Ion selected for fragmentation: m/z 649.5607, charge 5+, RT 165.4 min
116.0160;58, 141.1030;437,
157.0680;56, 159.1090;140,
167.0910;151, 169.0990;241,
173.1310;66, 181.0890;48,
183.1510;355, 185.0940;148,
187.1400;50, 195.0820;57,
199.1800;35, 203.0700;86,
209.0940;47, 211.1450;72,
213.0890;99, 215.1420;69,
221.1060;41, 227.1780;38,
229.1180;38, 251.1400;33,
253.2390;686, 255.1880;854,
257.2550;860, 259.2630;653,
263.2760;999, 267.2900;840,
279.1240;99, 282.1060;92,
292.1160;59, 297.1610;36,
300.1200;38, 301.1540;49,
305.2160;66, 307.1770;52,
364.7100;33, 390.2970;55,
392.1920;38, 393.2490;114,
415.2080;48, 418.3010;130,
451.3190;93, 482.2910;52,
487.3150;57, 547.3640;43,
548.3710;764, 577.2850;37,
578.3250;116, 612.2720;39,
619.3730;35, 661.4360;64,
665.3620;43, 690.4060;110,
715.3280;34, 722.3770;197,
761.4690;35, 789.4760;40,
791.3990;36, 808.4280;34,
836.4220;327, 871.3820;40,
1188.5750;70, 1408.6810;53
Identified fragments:
cleaved tag	305.2160
a1	390.2970
b1	418.3010
y1	451.3190
y2	548.3710
b2	578.3250
b3	665.3620
b4	722.3770
a5	808.4280
b5	836.4220
ID: [+304.2071]-LC[+57.0215]SGNPDSVETLEQPAVPILSALPK[+304.2071] [90%]
Modifications: a TMTpro tag on the N-terminus, carbamidomethylation on C2 and a TMTpro tag on K25
Formula: C131[13C]14H241N31[15N]4O45S
Calculated monoisotopic mass: 3242.7718 Da
Precursor mass error: -1.4 ppm
Bonds covered: 7 of 24
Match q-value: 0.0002
Neutral mass: 3242.767 Da
Order not shown by the fragments: P6-L23

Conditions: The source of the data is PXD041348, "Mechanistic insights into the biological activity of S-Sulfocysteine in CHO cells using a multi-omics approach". Origin (species): Cricetulus griseus. Experimental condition: run type: fraction series; strain: CHO-K1 GS; material: cells; extract: tryptic peptides, high pH reversed-phase fraction; fraction: fraction 3. The sample was digested using trypsin. Spectrometer: timsTOF Pro.